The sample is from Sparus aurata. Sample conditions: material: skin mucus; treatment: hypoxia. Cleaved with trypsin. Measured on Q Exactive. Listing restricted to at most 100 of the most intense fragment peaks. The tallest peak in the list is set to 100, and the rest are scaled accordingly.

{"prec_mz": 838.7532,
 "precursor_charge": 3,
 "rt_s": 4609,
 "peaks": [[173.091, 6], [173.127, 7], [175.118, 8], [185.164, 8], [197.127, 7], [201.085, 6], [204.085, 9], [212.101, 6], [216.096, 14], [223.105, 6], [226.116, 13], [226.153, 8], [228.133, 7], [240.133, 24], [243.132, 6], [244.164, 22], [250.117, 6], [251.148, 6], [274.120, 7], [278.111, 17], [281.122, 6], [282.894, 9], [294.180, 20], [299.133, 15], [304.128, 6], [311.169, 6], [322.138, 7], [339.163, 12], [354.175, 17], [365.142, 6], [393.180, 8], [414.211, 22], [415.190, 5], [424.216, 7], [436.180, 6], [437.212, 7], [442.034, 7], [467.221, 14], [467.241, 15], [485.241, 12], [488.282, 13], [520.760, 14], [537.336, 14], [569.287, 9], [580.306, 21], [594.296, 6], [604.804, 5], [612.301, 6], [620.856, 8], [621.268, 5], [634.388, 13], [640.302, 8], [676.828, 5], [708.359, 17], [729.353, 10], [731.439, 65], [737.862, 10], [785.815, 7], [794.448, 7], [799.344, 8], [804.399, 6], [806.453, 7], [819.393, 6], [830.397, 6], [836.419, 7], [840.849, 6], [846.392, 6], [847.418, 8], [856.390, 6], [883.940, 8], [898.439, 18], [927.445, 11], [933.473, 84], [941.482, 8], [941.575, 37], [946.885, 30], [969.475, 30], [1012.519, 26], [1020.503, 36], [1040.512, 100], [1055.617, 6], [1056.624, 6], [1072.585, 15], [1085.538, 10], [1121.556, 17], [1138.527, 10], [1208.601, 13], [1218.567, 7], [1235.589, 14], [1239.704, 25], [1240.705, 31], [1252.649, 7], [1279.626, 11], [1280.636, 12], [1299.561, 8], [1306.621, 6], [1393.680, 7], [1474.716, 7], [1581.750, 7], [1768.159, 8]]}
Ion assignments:
294.180 → y2 +FK
197.127 → y3++ +V
311.169 → y5++ +NN
708.359 → y6 +S
836.419 → y7 +Q
933.473 → y8 +P
467.241 → y8++
1020.503 → y9 +S
1121.556 → y10 +T
1235.589 → y11 +N
1306.621 → y12 +A
1474.716 → y14 +PA
737.862 → y14++
393.180 → b7++
898.439 → b8 +I
969.475 → b9 +A
485.241 → b9++
1040.512 → b10 +A
520.760 → b10++
569.287 → b11++ +P
1208.601 → b12 +A
604.804 → b12++
1279.626 → b13 +A
1393.680 → b14 +N
1581.750 → b16 +TS
819.393 → y7-NH3
1218.567 → y11-NH3
729.353 → y14-NH3++
941.482 → a9
1012.519 → a10
240.133 → internal AAP
354.175 → internal PAAN
415.190 → internal SNNV
640.302 → internal PQSNNV
1280.636 → b13 13C
Putative peptide: MDGERPVIAAPAANTSPQSNNVFK
Probability correct: 0.99
PTMs: none | Error: +1.8 ppm
Probable co-eluting peptide: ASYNPSNPLPPPPVPK, charge 2, m/z 837.95; its peaks: y2 244.164, b3 322.138, b4 436.180, y5 537.336, y6 634.388, y7 731.439, y9 941.575, y10 1055.617, y12 1239.704